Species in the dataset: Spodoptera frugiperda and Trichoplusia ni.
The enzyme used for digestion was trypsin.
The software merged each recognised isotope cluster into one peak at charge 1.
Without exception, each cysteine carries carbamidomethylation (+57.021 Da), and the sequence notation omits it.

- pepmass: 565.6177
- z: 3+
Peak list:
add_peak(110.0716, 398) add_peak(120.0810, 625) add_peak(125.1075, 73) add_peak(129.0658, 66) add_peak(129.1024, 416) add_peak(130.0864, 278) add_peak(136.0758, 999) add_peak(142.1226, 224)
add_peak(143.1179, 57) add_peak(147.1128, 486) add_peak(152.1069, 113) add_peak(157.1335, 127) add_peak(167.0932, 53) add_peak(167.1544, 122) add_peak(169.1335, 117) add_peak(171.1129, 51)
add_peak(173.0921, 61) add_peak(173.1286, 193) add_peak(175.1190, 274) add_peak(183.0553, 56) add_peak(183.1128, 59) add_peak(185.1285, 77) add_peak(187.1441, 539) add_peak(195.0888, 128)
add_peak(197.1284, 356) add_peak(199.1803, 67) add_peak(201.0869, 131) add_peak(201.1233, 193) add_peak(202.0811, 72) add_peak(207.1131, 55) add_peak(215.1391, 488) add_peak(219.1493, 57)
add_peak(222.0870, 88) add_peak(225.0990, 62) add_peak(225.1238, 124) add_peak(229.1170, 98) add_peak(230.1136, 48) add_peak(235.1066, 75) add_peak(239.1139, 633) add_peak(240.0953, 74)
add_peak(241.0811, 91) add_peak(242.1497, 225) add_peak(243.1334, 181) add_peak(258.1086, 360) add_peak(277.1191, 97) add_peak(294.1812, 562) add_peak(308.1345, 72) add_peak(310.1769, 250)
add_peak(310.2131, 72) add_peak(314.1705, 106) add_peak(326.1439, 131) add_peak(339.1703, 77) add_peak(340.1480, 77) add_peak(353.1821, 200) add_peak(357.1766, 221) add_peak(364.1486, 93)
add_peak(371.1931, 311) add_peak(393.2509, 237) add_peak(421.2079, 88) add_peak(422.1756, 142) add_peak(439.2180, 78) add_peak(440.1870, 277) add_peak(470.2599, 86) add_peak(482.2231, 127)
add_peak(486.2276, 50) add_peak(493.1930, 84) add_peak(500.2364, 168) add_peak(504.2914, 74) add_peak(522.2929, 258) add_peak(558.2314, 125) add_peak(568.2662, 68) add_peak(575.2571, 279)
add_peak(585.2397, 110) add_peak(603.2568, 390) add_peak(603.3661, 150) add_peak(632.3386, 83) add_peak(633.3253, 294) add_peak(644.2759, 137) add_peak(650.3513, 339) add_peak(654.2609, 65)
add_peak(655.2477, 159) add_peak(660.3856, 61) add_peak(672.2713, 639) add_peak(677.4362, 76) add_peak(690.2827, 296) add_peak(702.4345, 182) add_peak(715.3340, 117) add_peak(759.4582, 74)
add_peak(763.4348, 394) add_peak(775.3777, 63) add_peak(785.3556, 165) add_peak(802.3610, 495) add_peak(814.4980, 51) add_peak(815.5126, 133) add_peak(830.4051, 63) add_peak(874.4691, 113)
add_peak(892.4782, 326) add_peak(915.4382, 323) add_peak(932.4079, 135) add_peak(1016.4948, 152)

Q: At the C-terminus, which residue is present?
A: Lysine, symbol K.

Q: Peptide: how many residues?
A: Length: 14 residues.

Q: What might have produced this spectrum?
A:
#1 THSNYSLEIQEVFK, probability 0.99

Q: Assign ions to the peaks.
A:
110.0716	imm. H
120.0810	imm. F
129.1024	y1-H2O
130.0864	y1-NH3
136.0758	imm. Y
147.1128	y1
173.1286	int. SL-CO
183.1128	int. SL-H2O
197.1284	y3^2+
201.1233	int. SL
202.0811	int. SN
215.1391	int. LE-CO
225.0990	int. HS
225.1238	int. LE-H2O
229.1170	int. EV
230.1136	int. QE-CO
239.1139	b2
242.1497	int. IQ
243.1334	int. LE
258.1086	int. QE
294.1812	y2
308.1345	b3-H2O
326.1439	b3
353.1821	int. EIQ-H2O
357.1766	int. QEV
371.1931	int. EIQ
393.2509	y3
422.1756	b4-H2O
440.1870	b4
470.2599	int. IQEV
500.2364	int. EIQE
522.2929	y4
575.2571	a5
585.2397	b5-H2O
603.2568	b5
632.3386	y5-H2O
633.3253	y5-NH3
650.3513	y5
672.2713	b6-H2O
690.2827	b6
763.4348	y6
785.3556	b7-H2O
874.4691	y7-H2O
892.4782	y7
932.4079	b8

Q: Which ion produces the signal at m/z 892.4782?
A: The annotation at m/z 892.4782 is y7, which stands for the last 7 residues (EIQEVFK), charge 1+.

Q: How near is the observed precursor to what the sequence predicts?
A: Calculated m/z 565.6177 implies an error of +0.1 ppm.

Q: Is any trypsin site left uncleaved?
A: Missed sites: 0.